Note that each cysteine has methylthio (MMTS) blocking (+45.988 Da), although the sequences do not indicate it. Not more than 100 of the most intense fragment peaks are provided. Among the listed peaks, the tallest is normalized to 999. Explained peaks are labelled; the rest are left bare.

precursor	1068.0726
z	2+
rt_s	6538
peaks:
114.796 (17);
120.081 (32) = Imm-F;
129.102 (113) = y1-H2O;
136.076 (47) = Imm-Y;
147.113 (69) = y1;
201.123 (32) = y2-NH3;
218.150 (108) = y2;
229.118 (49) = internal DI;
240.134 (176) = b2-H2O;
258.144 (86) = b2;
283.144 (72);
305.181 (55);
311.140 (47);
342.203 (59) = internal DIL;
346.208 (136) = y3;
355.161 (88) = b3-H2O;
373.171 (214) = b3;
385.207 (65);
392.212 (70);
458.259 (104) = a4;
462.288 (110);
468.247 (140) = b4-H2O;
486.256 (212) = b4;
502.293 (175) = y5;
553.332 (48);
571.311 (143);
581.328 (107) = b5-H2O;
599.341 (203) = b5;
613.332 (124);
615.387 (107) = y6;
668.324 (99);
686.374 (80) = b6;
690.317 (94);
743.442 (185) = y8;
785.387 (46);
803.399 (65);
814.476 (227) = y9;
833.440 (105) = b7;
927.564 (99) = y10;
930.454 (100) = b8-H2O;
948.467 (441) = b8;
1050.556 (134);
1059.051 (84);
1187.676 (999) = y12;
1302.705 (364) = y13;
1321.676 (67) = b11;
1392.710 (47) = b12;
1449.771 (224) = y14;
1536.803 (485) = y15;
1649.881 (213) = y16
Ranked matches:
* EKDILSFDPYIAGALGVQAK (prob. 0.99)
Calculated mass: 2134.1310 Da | Error: -0.2 ppm | Explained intensity: 82% | Source protein: Uncharacterized protein (POCTA_138.1.T0090058, A0A8S1SCR8) | Residues: 6644-6663 | Neutral mass: 2134.131 Da | Residues the ladder does not order: E1-K2, P9-Y10, G13-A14, G16-V17

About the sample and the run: The proteins underwent trypsin digestion. The instrument in this experiment was LTQ Orbitrap Elite.